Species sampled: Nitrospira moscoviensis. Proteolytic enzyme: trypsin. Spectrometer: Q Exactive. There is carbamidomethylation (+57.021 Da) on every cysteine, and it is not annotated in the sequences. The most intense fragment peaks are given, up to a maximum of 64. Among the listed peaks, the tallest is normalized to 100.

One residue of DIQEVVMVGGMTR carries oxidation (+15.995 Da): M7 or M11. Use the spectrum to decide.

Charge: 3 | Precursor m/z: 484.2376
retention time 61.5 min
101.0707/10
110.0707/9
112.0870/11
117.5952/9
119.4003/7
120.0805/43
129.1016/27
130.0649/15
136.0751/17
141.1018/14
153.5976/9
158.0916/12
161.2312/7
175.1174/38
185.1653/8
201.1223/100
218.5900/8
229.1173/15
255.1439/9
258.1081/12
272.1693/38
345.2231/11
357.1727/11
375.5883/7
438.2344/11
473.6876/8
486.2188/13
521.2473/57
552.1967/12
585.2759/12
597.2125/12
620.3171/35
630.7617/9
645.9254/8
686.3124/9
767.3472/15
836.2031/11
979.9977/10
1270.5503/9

M7 is the site: DIQEVVM(+15.99)VGGMTR. Looking at y5 at 521.2473 and y6 at 620.3171, the match is with M7, not with M11.

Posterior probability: 0.99
Ions assigned: y1 = 175.12, y5 = 521.25, y6 = 620.32, y7 = 767.35, b2 = 229.12, b3 = 357.17, b4 = 486.22, b5 = 585.28, y1-NH3 = 158.09, a2 = 201.12, int QE = 258.11, imm. Q = 101.07, imm. R-NH3 = 112.09